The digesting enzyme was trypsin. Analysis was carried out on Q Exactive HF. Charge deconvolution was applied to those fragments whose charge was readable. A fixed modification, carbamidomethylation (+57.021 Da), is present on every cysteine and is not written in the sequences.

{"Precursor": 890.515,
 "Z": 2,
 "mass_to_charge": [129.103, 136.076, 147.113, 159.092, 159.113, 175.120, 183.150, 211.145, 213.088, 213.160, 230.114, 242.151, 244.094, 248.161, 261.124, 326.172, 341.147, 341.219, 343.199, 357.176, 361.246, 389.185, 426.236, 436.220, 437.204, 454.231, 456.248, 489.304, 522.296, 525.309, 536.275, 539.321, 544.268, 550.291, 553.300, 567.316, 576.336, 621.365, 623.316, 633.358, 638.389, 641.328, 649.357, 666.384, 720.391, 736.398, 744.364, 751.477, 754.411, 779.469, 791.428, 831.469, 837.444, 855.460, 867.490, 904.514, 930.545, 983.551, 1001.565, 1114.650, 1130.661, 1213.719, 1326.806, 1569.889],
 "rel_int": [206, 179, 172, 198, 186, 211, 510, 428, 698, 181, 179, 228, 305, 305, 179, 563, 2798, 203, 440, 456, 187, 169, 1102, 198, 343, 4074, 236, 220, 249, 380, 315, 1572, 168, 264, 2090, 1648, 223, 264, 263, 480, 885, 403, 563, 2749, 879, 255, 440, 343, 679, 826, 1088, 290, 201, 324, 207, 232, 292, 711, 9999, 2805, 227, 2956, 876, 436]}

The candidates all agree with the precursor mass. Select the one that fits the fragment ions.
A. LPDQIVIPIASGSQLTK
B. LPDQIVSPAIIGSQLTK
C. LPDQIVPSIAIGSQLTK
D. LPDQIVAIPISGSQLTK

The answer is A. b and y ions matched: 20 for A, 16 for B, 16 for C and 16 for D.

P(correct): 99%
Matched peaks:
147.11,y1
248.16,y2
361.25,y3
489.30,y4
576.34,y5
633.36,y6
720.39,y7
791.43,y8
904.51,y9
1001.57,y10
1114.65,y11
1213.72,y12
1326.81,y13
1569.89,y15
211.15,b2
326.17,b3
454.23,b4
567.32,b5
666.38,b6
779.47,b7
129.10,y1-H2O
983.55,y10-H2O
436.22,b4-H2O
437.20,b4-NH3
550.29,b5-NH3
649.36,b6-NH3
183.15,a2
426.24,a4
539.32,a5
638.39,a6
751.48,a7
213.09,internal-PD
213.16,internal-IV
242.15,internal-QI
244.09,internal-DQ
341.15,internal-PDQ
341.22,internal-QIV
343.20,internal-QLT
357.18,internal-DQI
456.25,internal-DQIV
553.30,internal-PDQIV